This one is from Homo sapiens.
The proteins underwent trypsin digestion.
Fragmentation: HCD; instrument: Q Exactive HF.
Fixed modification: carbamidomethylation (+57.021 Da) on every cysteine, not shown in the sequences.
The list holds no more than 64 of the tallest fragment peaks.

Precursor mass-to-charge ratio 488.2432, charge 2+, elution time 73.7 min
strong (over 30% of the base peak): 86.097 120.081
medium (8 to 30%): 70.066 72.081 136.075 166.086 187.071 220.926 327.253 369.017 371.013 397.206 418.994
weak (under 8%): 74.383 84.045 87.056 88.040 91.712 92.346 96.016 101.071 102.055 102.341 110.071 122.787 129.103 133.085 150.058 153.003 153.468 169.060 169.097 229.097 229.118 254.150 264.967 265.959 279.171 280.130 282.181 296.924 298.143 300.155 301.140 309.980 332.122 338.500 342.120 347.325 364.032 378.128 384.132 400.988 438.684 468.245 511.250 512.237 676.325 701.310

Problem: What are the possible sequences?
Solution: EGIPALDNF
Confidence: 0.98

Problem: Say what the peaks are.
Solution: {"immonium P": 70.066, "immonium E-H2O": 84.045, "immonium L/I": 86.097, "immonium N": 87.056, "immonium D": 88.040, "a1": 102.055, "immonium F": 120.081, "y1": 166.086, "b2-H2O": 169.060, "internal PA": 169.097, "b2": 187.071, "internal LD": 229.118, "y2": 280.130, "internal IPA": 282.181, "b3": 300.155, "y3-NH3": 378.128, "b4": 397.206, "b5": 468.245, "internal PALDN": 511.250, "y6": 676.325}

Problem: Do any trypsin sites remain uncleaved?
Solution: Zero missed sites.

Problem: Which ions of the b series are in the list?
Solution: b2, b3, b4 and b5.

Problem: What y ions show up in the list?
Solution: y1, y2 and y6.

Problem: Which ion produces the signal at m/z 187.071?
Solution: At m/z 187.071 the ion is b2, which denotes the first 2 residues (EG), charge 1+.